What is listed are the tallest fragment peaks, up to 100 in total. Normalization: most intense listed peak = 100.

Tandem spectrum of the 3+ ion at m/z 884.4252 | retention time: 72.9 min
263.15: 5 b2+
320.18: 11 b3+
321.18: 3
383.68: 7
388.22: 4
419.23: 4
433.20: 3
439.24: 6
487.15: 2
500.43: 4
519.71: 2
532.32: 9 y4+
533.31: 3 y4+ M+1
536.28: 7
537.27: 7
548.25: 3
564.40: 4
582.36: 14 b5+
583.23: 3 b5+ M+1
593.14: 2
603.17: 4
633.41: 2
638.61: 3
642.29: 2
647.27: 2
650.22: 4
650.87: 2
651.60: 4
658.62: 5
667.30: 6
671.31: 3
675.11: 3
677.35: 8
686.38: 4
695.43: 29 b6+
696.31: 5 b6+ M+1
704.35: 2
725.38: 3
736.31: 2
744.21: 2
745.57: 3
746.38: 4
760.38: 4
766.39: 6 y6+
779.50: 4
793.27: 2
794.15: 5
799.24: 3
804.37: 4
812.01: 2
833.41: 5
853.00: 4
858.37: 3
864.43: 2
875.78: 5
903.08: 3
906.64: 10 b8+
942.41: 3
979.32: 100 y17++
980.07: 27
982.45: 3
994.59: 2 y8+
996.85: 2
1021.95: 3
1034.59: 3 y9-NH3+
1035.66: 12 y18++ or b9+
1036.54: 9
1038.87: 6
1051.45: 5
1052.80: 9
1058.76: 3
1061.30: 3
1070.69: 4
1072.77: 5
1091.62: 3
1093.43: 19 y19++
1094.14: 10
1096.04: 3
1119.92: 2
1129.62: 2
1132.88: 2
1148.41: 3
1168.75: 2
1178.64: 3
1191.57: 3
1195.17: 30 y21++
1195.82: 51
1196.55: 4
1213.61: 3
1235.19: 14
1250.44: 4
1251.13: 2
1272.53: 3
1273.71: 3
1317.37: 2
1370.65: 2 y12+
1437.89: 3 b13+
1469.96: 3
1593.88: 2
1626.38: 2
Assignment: YVGFDIPNEFVVGYGLDYAGHYR - almost certain, 99%
Modifications: none
Molecular formula: C126H171N29O35
Calculated mass: 2650.2492 Da
Error: +1.7 ppm
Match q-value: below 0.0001
Source protein: Hypoxanthine phosphoribosyltransferase (H641_05175, U1GFA0)
Location: 147-169
Taxon: Cutibacterium granulosum
Observed mass: 2650.254 Da
Residues whose order the peaks leave open: Y1-V2, P7-N8, E9-V11, V12-G13, Y14-G15, L16-D17, Y18-A19, G20-R23

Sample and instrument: The sample was sourced from Cutibacterium granulosum DSM 20700. Protease: trypsin. Instrument: Orbitrap Fusion Lumos; fragmentation: CID. Fragment tolerance: 0.5 m/z.